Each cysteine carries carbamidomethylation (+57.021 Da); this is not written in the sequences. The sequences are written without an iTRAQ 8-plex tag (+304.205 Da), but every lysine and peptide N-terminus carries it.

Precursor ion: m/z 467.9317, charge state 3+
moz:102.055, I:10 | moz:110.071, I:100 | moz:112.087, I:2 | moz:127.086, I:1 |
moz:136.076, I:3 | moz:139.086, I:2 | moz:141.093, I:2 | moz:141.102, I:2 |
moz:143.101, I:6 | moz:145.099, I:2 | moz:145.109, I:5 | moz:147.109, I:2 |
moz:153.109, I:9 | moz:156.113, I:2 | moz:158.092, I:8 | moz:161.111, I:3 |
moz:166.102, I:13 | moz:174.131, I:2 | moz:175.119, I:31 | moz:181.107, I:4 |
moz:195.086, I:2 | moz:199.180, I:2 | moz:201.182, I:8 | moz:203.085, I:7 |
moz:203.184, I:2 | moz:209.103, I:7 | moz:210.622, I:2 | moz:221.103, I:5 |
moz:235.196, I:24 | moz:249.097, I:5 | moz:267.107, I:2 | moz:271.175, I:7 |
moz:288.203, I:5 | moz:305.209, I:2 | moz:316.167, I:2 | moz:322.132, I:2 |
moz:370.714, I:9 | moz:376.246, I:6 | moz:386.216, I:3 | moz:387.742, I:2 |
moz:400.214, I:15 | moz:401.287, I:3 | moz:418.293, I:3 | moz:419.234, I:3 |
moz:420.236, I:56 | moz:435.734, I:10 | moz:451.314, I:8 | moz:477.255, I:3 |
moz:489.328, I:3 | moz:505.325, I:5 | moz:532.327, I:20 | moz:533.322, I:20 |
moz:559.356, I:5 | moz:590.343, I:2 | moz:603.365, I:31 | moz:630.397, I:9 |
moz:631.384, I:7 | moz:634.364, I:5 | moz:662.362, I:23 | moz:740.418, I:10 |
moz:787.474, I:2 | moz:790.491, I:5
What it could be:
  DLEHAMLLR	secure
Calculated monoisotopic mass: 1400.7753 Da; Intensity explained: 72%; Bond coverage: 8 of 8; Precursor neutral mass: 1400.773 Da
Fragment matches: 102.055 is E immonium, 110.071 is H immonium, 112.087 is R-NH3 immonium, 158.092 is y1-NH3, 175.119 is y1, 181.107 is internal-HA-CO, 203.085 is internal-AM, 209.103 is internal-HA, 249.097 is internal-EH-H2O, 267.107 is internal-EH, 271.175 is y2-NH3, 288.203 is y2, 305.209 is cleaved tag, 316.167 is internal-AML, 370.714 is y6++, 400.214 is b4++, 401.287 is y3, 420.236 is b1, 435.734 is b5++, 505.325 is a2, 532.327 is y4, 533.322 is b2, 603.365 is y5, 634.364 is a3, 662.362 is b3, 740.418 is y6

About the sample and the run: The protease here was trypsin. The mass spectrometer used for acquisition was Q Exactive.